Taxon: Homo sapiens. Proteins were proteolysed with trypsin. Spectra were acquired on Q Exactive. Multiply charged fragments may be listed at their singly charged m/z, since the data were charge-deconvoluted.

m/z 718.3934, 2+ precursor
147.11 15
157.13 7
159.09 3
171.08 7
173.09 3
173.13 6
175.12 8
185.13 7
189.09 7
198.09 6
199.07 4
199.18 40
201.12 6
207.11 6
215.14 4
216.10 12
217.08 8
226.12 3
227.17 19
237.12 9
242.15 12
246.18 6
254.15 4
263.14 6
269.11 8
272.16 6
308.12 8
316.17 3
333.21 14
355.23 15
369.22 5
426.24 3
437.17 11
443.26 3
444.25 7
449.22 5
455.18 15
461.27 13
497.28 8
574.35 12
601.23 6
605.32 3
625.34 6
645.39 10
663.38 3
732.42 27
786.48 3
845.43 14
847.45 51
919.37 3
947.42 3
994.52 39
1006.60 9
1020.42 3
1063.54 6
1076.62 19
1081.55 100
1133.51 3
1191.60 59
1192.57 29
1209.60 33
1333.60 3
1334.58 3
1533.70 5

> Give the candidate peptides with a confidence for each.
LLQSFDSALQSVK
Conf.: 0.99
Alternative assignments: none close

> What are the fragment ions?
y1 = 147.11, internal AL-CO = 157.13, internal AL = 185.13, internal QS-H2O = 198.09, a2 = 199.18, internal QS = 216.10, b2 = 227.17, internal LQ = 242.15, y2 = 246.18, internal SAL = 272.16, y3 = 333.21, b3 = 355.23, y4-H2O = 443.26, y4-NH3 = 444.25, y4 = 461.27, y5 = 574.35, y6 = 645.39, y7 = 732.42, y8 = 847.45, y9 = 994.52, y10-H2O = 1063.54, y10 = 1081.55, y11-H2O = 1191.60, y11-NH3 = 1192.57, y11 = 1209.60